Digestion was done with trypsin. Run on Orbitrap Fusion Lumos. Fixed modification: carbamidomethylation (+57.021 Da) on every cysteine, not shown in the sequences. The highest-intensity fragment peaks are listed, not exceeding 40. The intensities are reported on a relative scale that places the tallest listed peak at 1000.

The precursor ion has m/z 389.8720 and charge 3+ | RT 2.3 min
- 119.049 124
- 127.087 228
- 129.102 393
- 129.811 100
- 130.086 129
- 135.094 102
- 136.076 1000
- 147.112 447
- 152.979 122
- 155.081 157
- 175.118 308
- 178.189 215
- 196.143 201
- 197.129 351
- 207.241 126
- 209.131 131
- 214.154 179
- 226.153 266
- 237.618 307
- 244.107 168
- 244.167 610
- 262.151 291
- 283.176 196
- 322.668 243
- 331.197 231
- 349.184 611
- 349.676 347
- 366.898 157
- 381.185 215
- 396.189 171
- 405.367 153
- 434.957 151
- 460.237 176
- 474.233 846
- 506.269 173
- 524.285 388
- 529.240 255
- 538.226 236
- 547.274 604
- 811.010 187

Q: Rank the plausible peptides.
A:
* KPGPSGPSESPK, confident

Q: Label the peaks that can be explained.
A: 244.167 -> y2, 547.274 -> y5, 147.112 -> y1, 129.102 -> y1-H2O, 524.285 -> b6, 226.153 -> b2, 322.668 -> y6^2, 331.197 -> y3, 283.176 -> b3, 460.237 -> y4, 506.269 -> b6-H2O, 396.189 -> int. PGPSG, 209.131 -> b2-NH3, 130.086 -> y1-NH3